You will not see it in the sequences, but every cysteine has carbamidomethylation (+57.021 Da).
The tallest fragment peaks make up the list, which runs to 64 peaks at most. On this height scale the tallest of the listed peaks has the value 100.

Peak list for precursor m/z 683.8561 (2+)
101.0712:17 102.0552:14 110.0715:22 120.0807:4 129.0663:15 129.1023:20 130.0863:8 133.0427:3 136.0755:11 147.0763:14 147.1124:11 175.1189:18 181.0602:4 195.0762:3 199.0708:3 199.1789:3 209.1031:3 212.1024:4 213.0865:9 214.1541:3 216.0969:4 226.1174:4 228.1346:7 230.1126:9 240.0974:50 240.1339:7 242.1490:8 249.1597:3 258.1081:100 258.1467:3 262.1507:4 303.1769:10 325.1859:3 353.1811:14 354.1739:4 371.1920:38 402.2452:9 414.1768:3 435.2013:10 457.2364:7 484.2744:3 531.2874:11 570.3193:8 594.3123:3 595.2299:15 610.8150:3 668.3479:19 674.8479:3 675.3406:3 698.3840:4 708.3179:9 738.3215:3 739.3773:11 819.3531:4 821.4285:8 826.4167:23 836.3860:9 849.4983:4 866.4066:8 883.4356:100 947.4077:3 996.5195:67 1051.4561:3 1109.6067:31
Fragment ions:
y1 175.12
y2 303.18
y3 402.25
y4 531.29
y5 668.35
y6 739.38
y7 826.42
y8 883.44
y9 996.52
y10 1109.61
b2 258.11
b3 371.19
b4 484.27
y8-NH3 866.41
b2-H2O 240.10
b3-H2O 353.18
a1 102.06
a2 230.11
parent-H2O(2+) 674.85
parent-NH3(2+) 675.34
internal-AH 209.10
internal-QL-CO 214.15
internal-GSA 216.10
internal-VQ 228.13
internal-LGS-H2O 240.13
internal-QL 242.15
internal-LGS 258.15
imm Q 101.07
imm H 110.07
Best candidate: (ac)-SQLLGSAHEVQR
Conf.: good
Alternative assignments: none found
Modifications: acetylation on the N-terminus; Chemical formula: C57H95N19O20; Error: -1.8 ppm; Intensity explained: 73%; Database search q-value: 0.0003; Protein: Spectrin alpha chain, non-erythrocytic 1 (Sptan1, P16546); Location: 1226-1237; Neutral mass: 1365.698 Da

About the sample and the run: The sample under study is from Mus musculus. Recorded for this sample: material: whole brain lysate immunoprecipitate; treatment: anti-Gαo IP, GDP; dose: 100 µM nucleotide; extract: gel plug in-gel tryptic digest. Digested with trypsin. Mass spectrometer used: Q Exactive Plus.